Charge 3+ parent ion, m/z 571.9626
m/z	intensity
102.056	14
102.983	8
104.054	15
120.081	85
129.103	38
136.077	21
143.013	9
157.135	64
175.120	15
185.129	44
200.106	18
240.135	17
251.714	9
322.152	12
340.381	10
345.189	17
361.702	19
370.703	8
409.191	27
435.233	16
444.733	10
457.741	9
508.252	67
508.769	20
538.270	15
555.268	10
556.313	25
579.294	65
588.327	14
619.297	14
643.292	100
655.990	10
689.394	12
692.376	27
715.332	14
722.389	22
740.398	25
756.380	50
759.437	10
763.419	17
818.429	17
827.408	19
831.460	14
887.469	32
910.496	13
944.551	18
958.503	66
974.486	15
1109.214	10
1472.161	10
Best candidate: AIEKNPSFALAYSM[+15.9949]R
Assignment confidence: confident, 99%
PTMs: oxidation on M14
Elemental formula: C76H120N20O23S
Monoisotopic mass: 1712.8556 Da
Intensity explained: 73%
Bond coverage: 9 of 14
From protein: Peptidoglycan-binding protein (C3Y92_06160, A0A4P6HJ27)
Order not shown by the fragments: A1-I2, E3-N5, P6-S7, A11-Y12
Peak labels: imm. E at 102.056, imm. M at 104.054, imm. F at 120.081, imm. Y at 136.077, a2 at 157.135, y1 at 175.120, b2 at 185.129, y2 at 322.152, y3-CH4SO at 345.189, b7-H2O²⁺ at 361.702, b7²⁺ at 370.703, y3 at 409.191, b8-H2O²⁺ at 435.233, y4-CH4SO at 508.252, b5 at 556.313, y5-CH4SO at 579.294, y5 at 643.292, y6-CH4SO at 692.376, b7-H2O at 722.389, b7 at 740.398, y6 at 756.380, y7-CH4SO at 763.419, y7 at 827.408, b8 at 887.469, b9 at 958.503, y8 at 974.486

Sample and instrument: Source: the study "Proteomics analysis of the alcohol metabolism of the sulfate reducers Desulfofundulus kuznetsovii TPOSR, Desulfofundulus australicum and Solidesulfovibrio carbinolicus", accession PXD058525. The sample: material: cells; genotype: wild type; treatment: electron donor: ethanol; dose: 20 mM; medium: sulfate basal medium with cobalt and vitamin B12; time: mid-exponential phase. Proteolytic enzyme: trypsin. MS2 spectra: HCD, acquired on Orbitrap Exploris 480.